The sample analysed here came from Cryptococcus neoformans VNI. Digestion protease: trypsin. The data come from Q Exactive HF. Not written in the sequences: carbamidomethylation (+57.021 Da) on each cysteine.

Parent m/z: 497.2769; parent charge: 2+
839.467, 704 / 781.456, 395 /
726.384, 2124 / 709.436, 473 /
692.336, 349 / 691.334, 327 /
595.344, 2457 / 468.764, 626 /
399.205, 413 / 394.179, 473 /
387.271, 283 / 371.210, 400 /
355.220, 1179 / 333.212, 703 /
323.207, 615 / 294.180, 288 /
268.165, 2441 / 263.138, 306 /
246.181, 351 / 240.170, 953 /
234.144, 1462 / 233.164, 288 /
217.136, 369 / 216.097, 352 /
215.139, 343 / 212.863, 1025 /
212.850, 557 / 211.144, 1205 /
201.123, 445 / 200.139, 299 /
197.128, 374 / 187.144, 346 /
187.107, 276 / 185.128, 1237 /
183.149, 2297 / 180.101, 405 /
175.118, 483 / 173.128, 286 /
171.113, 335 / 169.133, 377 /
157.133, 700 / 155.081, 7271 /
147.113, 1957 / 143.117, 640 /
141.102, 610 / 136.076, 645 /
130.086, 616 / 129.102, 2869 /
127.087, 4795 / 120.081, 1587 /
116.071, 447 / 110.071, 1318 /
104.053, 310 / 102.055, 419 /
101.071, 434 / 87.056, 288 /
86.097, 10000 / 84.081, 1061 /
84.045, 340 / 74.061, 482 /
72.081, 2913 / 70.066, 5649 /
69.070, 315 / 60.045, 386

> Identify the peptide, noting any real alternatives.
GPLMVYVSK (confident)

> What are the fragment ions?
147.113 = y1; 234.144 = y2; 333.212 = y3; 595.344 = y5; 726.384 = y6; 839.467 = y7; 468.764 = y8(2+); 155.081 = b2; 268.165 = b3; 399.205 = b4; 129.102 = y1-H2O; 130.086 = y1-NH3; 127.087 = a2; 240.170 = a3; 371.210 = a4; 183.149 = int PL-CO; 187.107 = int VS; 211.144 = int PL; 263.138 = int VY; 394.179 = int MVY; 60.045 = Imm-S; 70.066 = Imm-P; 72.081 = Imm-V; 84.081 = Imm-K-NH3; 86.097 = Imm-L/I; 104.053 = Imm-M; 136.076 = Imm-Y

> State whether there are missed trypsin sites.
No site was missed.

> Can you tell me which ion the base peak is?
Assignment for m/z 86.097: Imm-L/I, i.e. the immonium ion of leucine or isoleucine.